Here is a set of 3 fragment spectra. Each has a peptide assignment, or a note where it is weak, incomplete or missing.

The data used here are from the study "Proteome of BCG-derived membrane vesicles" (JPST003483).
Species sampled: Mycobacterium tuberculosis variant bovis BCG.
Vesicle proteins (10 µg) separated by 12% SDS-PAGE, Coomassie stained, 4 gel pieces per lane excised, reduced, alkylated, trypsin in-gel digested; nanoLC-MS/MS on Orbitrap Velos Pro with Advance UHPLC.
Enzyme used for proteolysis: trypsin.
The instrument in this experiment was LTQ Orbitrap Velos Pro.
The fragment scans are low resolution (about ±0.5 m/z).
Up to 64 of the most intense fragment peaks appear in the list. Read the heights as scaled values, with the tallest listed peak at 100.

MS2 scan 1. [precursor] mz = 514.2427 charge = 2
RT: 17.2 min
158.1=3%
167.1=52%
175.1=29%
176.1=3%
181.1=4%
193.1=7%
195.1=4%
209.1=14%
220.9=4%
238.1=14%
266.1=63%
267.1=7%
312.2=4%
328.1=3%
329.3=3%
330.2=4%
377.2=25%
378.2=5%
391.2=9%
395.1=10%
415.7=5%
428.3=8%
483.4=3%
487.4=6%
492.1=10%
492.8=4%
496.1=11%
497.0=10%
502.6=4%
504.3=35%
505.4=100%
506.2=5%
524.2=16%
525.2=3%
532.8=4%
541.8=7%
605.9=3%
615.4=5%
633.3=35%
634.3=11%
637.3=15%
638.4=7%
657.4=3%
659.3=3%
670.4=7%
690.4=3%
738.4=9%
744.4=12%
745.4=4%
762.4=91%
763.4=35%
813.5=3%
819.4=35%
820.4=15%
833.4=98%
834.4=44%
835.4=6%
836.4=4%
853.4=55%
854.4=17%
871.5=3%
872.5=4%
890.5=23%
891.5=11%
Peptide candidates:
#1 H[+57.0215]AEEITDR (confidence 60%)
#2 [+57.0215]-HAEEITDR (confidence 30%)
Species: Mycobacterium tuberculosis
Observed mass: 1026.471 Da
Fragment annotation (top candidate): 505.4 is p-18(2+), 833.4 is y7, 762.4 is y6, 266.1 is b2, 853.4 is b7, 167.1 is a1, 834.4 is y7 M+1, 763.4 is y6 M+1, 633.3 is y5, 504.3 is y4, 175.1 is y1, 377.2 is b3-18, 854.4 is b7 M+1, 524.2 is b4, 637.3 is b5, 238.1 is a2, 744.4 is y6-18, 634.3 is y5 M+1, 395.1 is b3, 738.4 is b6, 391.2 is y3, 638.4 is b5 M+1, 615.4 is y5-18, 158.1 is y1-17, 525.2 is b4 M+1

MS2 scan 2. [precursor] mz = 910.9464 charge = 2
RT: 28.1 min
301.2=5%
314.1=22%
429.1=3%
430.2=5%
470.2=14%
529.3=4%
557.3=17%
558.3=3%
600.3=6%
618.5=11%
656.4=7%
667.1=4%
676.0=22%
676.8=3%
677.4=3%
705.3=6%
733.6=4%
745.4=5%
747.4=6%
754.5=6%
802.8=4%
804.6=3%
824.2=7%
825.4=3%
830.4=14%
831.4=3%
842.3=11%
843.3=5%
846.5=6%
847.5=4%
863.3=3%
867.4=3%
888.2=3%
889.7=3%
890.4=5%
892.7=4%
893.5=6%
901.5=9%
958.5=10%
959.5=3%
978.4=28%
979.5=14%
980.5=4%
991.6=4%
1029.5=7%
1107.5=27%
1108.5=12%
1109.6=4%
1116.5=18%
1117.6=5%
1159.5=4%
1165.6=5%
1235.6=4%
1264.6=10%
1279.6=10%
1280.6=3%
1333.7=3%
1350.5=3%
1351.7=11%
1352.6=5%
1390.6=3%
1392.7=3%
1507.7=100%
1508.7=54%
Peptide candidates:
#1 LGEELYSAQC[+71.0371]VSRPPT (confidence 90%)
Modifications: propionamide on C10
Bonds covered: 10 of 15
Species: Mycobacterium tuberculosis
Observed mass: 1819.878 Da
Fragment annotation: 1507.7 is b13, 1508.7 is b13 M+1, 314.1 is y3, 1116.5 is y10, 557.3 is y5, 830.4 is y7, 470.2 is y4, 1351.7 is b12, 1264.6 is b11, 958.5 is y8, 1279.6 is y11, 656.4 is y6, 1029.5 is y9, 705.3 is b6, 1165.6 is b10, 1117.6 is y10 M+1, 1352.6 is b12 M+1, 991.6 is b9, 1280.6 is y11 M+1, 1333.7 is b12-18, 1392.7 is y12, 429.1 is b4, 558.3 is y5 M+1, 863.3 is b8, 959.5 is y8 M+1, 677.4 is a6, 831.4 is y7 M+1

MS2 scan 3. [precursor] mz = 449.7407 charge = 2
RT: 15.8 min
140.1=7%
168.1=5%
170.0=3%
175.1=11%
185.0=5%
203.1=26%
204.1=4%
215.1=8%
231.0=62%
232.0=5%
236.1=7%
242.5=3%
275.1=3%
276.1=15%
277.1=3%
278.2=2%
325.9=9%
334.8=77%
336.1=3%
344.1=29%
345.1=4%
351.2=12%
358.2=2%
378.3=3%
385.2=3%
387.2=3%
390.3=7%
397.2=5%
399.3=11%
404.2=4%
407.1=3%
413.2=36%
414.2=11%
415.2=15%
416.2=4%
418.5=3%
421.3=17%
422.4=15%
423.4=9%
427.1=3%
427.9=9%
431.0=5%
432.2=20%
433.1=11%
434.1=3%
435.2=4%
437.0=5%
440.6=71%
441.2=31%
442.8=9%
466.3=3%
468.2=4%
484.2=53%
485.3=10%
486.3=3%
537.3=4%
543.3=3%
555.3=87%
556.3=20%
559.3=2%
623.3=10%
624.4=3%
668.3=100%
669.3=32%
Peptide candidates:
#1 TELAAHTR (confidence 99%)
Modifications: none
Bonds covered: 7 of 7
Species: Mycobacterium tuberculosis
Observed mass: 897.467 Da
Specificity: one end was not made by the enzyme
Fragment annotation: 668.3 is y6, 555.3 is y5, 334.8 is y6(2+), 440.6 is p-18(2+), 231.0 is b2, 484.2 is y4, 413.2 is y3, 669.3 is y6 M+1, 344.1 is b3, 203.1 is a2, 556.3 is y5 M+1, 276.1 is y2, 415.2 is b4, 414.2 is y3 M+1, 399.3 is y7(2+), 175.1 is y1, 623.3 is b6, 485.3 is y4 M+1, 397.2 is b4-18, 416.2 is b4 M+1, 468.2 is b5-18, 537.3 is y5-18, 624.4 is b6 M+1, 387.2 is a4